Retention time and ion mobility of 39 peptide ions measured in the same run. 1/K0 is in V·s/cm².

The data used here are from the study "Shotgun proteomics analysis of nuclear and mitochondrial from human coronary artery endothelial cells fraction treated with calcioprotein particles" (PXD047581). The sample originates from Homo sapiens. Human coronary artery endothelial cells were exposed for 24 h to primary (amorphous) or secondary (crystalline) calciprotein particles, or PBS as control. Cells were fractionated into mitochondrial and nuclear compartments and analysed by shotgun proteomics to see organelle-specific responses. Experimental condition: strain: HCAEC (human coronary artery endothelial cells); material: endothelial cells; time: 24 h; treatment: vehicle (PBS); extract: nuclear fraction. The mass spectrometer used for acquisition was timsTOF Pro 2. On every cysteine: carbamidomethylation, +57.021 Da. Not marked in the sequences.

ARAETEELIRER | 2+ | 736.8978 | 10.5 min | 0.999
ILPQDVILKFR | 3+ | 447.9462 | 39.9 min | 0.792
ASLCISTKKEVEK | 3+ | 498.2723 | 9.8 min | 0.814
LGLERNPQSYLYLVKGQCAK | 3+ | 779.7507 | 32.2 min | 1.025
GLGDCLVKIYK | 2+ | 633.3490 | 29.4 min | 0.970
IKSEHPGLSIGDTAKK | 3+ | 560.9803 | 9.6 min | 0.909
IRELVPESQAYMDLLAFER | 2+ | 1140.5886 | 46.9 min | 1.259
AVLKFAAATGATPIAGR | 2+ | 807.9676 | 27.2 min | 1.092
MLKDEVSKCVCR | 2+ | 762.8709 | 11.7 min | 1.015
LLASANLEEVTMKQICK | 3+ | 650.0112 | 34.0 min | 0.916
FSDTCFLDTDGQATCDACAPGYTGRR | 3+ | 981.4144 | 29.6 min | 1.007
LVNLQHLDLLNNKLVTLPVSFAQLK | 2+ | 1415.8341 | 50.9 min | 1.446
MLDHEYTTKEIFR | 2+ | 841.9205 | 20.8 min | 1.097
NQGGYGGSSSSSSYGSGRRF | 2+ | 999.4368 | 10.5 min | 1.193
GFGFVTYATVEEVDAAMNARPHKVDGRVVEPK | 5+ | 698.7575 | 41.3 min | 1.002
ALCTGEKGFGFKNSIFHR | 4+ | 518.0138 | 23.6 min | 0.790
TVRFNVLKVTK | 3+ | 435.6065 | 18.4 min | 0.763
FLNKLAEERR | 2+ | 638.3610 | 10.8 min | 0.969
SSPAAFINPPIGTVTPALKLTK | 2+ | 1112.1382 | 44.0 min | 1.251
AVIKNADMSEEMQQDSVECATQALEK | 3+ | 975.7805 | 32.9 min | 1.050
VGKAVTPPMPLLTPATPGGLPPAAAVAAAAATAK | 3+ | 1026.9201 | 49.1 min | 1.140
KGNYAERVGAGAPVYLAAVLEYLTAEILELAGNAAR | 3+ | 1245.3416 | 54.7 min | 1.150
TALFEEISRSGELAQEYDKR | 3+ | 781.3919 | 34.5 min | 1.028
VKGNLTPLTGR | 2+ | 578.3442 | 12.6 min | 0.902
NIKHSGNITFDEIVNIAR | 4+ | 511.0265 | 34.3 min | 0.828
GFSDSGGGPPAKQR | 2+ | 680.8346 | 8.1 min | 0.971
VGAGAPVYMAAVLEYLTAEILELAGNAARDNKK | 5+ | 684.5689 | 54.6 min | 0.938
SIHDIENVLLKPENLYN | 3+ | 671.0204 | 43.6 min | 0.852
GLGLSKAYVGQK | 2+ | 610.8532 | 15.1 min | 0.983
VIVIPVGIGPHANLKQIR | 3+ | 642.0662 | 33.8 min | 0.907
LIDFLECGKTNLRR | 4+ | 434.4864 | 27.2 min | 0.774
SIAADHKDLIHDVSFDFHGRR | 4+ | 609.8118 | 24.0 min | 0.869
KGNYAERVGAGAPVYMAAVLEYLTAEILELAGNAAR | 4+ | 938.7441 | 54.6 min | 1.114
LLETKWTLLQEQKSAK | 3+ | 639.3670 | 25.9 min | 0.917
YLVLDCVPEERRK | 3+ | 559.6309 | 20.3 min | 0.793
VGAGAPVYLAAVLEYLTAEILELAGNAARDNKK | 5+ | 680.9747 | 54.6 min | 0.936
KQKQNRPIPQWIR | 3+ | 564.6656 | 12.2 min | 0.808
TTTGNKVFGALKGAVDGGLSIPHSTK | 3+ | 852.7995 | 33.7 min | 1.124
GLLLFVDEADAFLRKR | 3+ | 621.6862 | 48.9 min | 0.875